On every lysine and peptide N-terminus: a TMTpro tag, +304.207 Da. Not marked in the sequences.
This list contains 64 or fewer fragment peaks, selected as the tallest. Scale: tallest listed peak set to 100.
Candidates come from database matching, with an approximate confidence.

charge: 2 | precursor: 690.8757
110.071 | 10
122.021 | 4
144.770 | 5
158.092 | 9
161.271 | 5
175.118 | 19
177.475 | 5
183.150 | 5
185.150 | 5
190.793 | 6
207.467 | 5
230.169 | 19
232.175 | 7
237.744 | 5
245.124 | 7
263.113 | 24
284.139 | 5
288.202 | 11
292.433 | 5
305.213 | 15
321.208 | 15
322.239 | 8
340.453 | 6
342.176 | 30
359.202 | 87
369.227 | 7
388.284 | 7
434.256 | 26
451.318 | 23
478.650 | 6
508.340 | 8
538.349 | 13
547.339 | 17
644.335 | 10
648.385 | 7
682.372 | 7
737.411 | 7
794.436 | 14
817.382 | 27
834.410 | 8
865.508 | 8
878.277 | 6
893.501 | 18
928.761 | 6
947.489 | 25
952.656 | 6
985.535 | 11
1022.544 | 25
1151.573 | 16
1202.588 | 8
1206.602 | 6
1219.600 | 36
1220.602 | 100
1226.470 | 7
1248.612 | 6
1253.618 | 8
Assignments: 175.118 is y1, 359.202 is y3, 644.335 is y6, 834.410 is y7, 947.489 is y8, 434.256 is b1, 547.339 is b2, 737.411 is b3, 794.436 is b4, 893.501 is b5, 1022.544 is b6, 158.092 is y1-NH3, 245.124 is y2-NH3, 342.176 is y3-NH3, 817.382 is y7-NH3, 865.508 is a5, 305.213 is intact tag
Best hit: EIW(+3.99)GVEPSR
Est. probability: 90%
Also possible: n/a
Backbone bonds with an ion: 7 of 8
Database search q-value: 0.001
Measured neutral mass: 1379.737 Da
Stretches of unproven order: P7-S8

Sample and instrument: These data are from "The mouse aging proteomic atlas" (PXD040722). The sample is from Mus musculus. Recorded for this sample: strain: C57BL/6J; genotype: wild type; mixed in run: ages 6, 15, 24 and 30 months. Cleavage enzyme: trypsin. Acquired on Orbitrap Fusion Lumos.